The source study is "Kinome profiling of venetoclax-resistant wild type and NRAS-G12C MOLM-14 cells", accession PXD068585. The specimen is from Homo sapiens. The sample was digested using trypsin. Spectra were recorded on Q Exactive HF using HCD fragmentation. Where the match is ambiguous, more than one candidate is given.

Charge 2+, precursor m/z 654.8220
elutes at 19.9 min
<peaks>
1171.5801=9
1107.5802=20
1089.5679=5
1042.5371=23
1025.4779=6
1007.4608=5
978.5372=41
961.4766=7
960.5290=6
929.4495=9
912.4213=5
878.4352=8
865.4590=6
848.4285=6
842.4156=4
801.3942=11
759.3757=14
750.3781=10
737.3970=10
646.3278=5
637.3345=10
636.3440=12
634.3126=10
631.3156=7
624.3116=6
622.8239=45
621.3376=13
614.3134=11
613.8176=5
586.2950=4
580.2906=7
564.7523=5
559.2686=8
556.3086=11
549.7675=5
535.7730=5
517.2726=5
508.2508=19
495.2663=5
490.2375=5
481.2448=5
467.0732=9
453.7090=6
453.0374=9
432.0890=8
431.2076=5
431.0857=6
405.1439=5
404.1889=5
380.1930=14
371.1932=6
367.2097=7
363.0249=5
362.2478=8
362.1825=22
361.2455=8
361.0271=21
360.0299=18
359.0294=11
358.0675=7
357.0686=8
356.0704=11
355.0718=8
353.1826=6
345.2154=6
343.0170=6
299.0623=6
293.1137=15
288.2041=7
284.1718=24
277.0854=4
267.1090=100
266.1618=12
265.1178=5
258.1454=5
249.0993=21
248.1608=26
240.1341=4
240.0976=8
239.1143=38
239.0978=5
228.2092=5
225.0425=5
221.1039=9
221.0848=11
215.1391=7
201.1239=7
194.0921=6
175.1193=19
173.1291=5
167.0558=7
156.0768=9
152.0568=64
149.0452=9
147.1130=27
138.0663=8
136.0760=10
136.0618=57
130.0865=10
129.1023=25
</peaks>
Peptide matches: {"HELQLEQM[Oxidation]HK": "confident"}
PTMs: oxidation on M8
Chemical formula: C55H89N17O18S
Calculated monoisotopic mass: 1307.6292 Da
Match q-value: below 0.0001
Protein: Serine/threonine-protein kinase 10 (STK10, O94804)
Protein's organism: Homo sapiens
Precursor neutral mass: 1307.629 Da
Assignments: 267.1090: b2 | 622.8239: precursor-CH4SO²⁺ | 978.5372: y8-CH4SO | 239.1143: a2 | 147.1130: y1 | 129.1023: y1-H2O | 284.1718: y2 | 1042.5371: y8 | 362.1825: b3-H2O | 249.0993: b2-H2O | 1107.5802: y9-CH4SO | 508.2508: b4 | 380.1930: b3 | 621.3376: b5 | 266.1618: y2-H2O | 801.3942: y6 | 130.0865: y1-NH3 | 750.3781: b6 | 737.3970: y6-CH4SO | 1171.5801: y9 | 929.4495: y7 | 878.4352: b7 | 559.2686: y4 | 961.4766: b8-CH4SO | 367.2097: y3-CH4SO | 353.1826: internal ELQ-H2O | 865.4590: y7-CH4SO | 1025.4779: b8 | 624.3116: y5-CH4SO | 371.1932: internal ELQ | 495.2663: y4-CH4SO | 912.4213: y7-NH3 | 490.2375: b4-H2O | 1007.4608: b8-H2O | 405.1439: internal EQM[Oxidation] | 431.2076: y3 | 586.2950: y9²⁺